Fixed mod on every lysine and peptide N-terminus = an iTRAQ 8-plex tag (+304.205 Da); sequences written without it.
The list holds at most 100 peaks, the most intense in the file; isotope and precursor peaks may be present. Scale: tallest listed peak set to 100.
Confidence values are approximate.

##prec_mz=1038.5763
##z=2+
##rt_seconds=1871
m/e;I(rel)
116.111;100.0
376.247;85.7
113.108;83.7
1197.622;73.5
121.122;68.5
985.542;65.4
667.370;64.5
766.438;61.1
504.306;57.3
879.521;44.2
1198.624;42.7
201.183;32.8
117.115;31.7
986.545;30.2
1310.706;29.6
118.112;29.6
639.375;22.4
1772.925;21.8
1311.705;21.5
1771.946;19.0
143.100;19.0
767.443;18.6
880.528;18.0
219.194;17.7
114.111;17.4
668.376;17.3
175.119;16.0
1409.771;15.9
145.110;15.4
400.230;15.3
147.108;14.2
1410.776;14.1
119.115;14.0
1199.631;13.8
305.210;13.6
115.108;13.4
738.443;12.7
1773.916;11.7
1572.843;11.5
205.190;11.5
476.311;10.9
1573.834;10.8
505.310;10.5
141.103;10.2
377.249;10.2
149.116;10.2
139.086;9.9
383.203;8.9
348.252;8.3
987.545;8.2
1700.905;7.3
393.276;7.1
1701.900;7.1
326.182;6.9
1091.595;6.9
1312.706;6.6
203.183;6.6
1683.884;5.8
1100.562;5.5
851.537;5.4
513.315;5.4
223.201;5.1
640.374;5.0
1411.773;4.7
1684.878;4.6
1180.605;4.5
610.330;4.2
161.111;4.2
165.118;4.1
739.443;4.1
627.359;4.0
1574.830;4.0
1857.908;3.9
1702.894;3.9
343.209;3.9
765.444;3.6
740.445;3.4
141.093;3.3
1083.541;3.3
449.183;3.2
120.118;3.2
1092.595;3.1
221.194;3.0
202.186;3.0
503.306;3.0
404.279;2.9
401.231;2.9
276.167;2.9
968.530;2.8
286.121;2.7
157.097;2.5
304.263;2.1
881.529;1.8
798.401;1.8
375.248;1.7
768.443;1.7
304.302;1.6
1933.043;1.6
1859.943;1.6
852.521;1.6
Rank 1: AQYVLPDGSTLNIGPAR (almost certain)
Mods: only the fixed ones | Molecular formula: C85[13C]7H150N25[15N]O28 | Backbone bonds with an ion: 12 of 16 | Neutral mass: 2075.138 Da | Order taken from the database: G8-L11, P15-A16
Explained peaks:
tag reporter: 113.108
tag reporter: 114.111
tag reporter: 115.108
tag reporter: 116.111
tag reporter: 117.115
tag reporter: 118.112
tag reporter: 119.115
tag reporter: 120.118
tag reporter: 121.122
y(1)+: 175.119
intact tag: 305.210
y(3)-NH3+: 326.182
y(3)+: 343.209
a(1)+: 348.252
b(1)+: 376.247
b(1)+ M+1: 377.249
y(4)-NH3+: 383.203
y(4)+: 400.230
y(4)+ M+1: 401.231
a(2)+: 476.311
b(2)+: 504.306
b(2)+ M+1: 505.310
y(5)+: 513.315
y(6)-NH3+: 610.330
y(6)+: 627.359
a(3)+: 639.375
a(3)+ M+1: 640.374
b(3)+: 667.370
b(3)+ M+1: 668.376
a(4)+: 738.443
a(4)+ M+1: 739.443
a(4)+ M+2: 740.445
b(4)+: 766.438
b(4)+ M+1: 767.443
b(4)+ M+2: 768.443
b(5)+: 879.521
b(5)+ M+1: 880.528
b(5)+ M+2: 881.529
y(10)-NH3+: 968.530
y(10)+: 985.542
y(10)+ M+1: 986.545
y(10)+ M+2: 987.545
y(11)-NH3+: 1083.541
b(7)+: 1091.595
b(7)+ M+1: 1092.595
y(11)+: 1100.562
y(12)-NH3+: 1180.605
y(12)+: 1197.622
y(12)+ M+1: 1198.624
y(12)+ M+2: 1199.631
y(13)+: 1310.706
y(13)+ M+1: 1311.705
y(13)+ M+2: 1312.706
y(14)+: 1409.771
y(14)+ M+1: 1410.776
y(14)+ M+2: 1411.773
y(15)+: 1572.843
y(15)+ M+1: 1573.834
y(15)+ M+2: 1574.830
y(16)-NH3+: 1683.884
y(16)-NH3+ M+1: 1684.878
y(16)+: 1700.905
y(16)+ M+1: 1701.900
y(16)+ M+2: 1702.894

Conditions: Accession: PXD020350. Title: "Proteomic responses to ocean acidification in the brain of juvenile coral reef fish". Origin (species): Acanthochromis polyacanthus. Experimental condition: material: whole brain; time: juvenile, 5 weeks old; extract: protein, tryptic peptides, SCX fractionated; mixed channels: control and elevated CO2 (short-term, long-term, inter-generational) for sensitive and tolerant parental phenotypes. The proteins had been digested by trypsin. The instrument was Q Exactive HF.